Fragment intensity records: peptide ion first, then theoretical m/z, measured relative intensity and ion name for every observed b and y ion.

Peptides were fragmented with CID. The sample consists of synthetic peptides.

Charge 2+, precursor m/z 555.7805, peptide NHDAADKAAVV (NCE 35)
1) 217.155  6 y2
2) 252.109  13 b2
3) 367.136  5 b3
4) 412.188  3 b8^2+
5) 438.173  7 b4
6) 447.707  16 b9^2+
7) 487.324  4 y5
8) 497.241  100 b10^2+
9) 498.759  7 y10^2+
10) 509.210  6 b5
11) 602.351  2 y6
12) 624.237  13 b6
13) 673.388  5 y7
14) 744.425  8 y8
15) 752.332  4 b7
16) 823.369  3 b8
17) 859.452  17 y9
18) 894.406  12 b9
19) 993.475  2 b10

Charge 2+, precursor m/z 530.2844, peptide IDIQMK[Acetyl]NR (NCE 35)
1) 175.119  4 y1
2) 229.118  17 b2
3) 289.162  26 y2
4) 295.658  2 y4^2+
5) 342.202  20 b3
6) 359.687  9 y5^2+
7) 416.229  100 y6^2+
8) 459.267  55 y3
9) 470.261  22 b4
10) 473.742  6 y7^2+
11) 590.308  92 y4
12) 601.301  23 b5
13) 718.366  81 y5
14) 771.407  19 b6
15) 831.451  37 y6
16) 885.450  8 b7
17) 946.477  13 y7

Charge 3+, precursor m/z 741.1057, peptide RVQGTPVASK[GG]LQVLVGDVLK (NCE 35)
1) 256.177  2 b2
2) 260.197  3 y2
3) 266.160  1 y5^2+
4) 271.656  4 b5^2+
5) 359.265  12 y3
6) 369.716  4 b7^2+
7) 372.237  1 y7^2+
8) 384.235  9 b3
9) 405.235  3 b8^2+
10) 441.257  7 b4
11) 448.751  2 b9^2+
12) 474.292  14 y4
13) 485.800  5 y9^2+
14) 531.314  57 y5
15) 542.305  61 b5
16) 569.820  11 b10^2+
17) 626.362  18 b11^2+
18) 630.382  49 y6
19) 639.357  8 b6
20) 663.411  17 y11^2+
21) 690.391  22 b12^2+
22) 706.927  31 y12^2+
23) 743.466  3 y7
24) 791.980  9 y14^2+
25) 796.468  31 b14^2+
26) 809.463  100 b8
27) 840.506  15 y15^2+
28) 842.535  66 y8
29) 846.002  56 b15^2+
30) 874.513  22 b16^2+
31) 891.030  5 y16^2+
32) 896.495  53 b9
33) 919.541  9 y17^2+
34) 932.026  13 b17^2+
35) 970.593  75 y9
36) 981.560  15 b18^2+
37) 983.570  5 y18^2+
38) 1033.104  2 y19^2+
39) 1038.102  33 b19^2+
40) 1083.677  55 y10
41) 1138.633  6 b10
42) 1251.717  4 b11
43) 1325.815  2 y11
44) 1412.847  3 y12

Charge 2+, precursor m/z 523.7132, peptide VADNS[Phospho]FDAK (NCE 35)
1) 171.113  6 b2
2) 218.150  10 y2
3) 286.140  3 b3
4) 333.177  3 y3
5) 381.147  2 y6^2+
6) 400.183  1 b4
7) 438.660  5 y7^2+
8) 474.179  100 y8^2+
9) 480.245  5 y4
10) 647.244  2 y5
11) 714.249  1 b6
12) 761.287  4 y6
13) 829.276  9 b7
14) 876.313  23 y7
15) 900.313  1 b8
16) 947.351  7 y8

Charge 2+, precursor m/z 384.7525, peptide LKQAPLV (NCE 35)
1) 118.086  16 y1
2) 231.170  8 y2
3) 242.186  21 b2
4) 269.671  5 b5^2+
5) 326.213  54 b6^2+
6) 328.223  100 y3
7) 370.245  15 b3
8) 399.260  8 y4
9) 441.282  67 b4
10) 527.319  21 y5
11) 538.335  9 b5
12) 651.419  95 b6
13) 655.414  16 y6

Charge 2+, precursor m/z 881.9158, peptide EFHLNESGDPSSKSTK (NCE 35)
1) 335.193  4 y3
2) 414.177  10 b3
3) 463.287  1 y4
4) 527.261  6 b4
5) 550.320  2 y5
6) 641.304  4 b5
7) 734.404  100 y7
8) 743.860  30 y14^2+
9) 758.339  2 b14^2+
10) 770.347  8 b6
11) 808.863  9 b15^2+
12) 817.394  14 y15^2+
13) 849.431  3 y8
14) 857.379  4 b7
15) 906.453  4 y9
16) 914.400  2 b8
17) 993.485  15 y10
18) 1029.427  61 b9
19) 1122.527  7 y11
20) 1213.512  1 b11
21) 1236.570  18 y12
22) 1349.654  8 y13
23) 1428.639  3 b13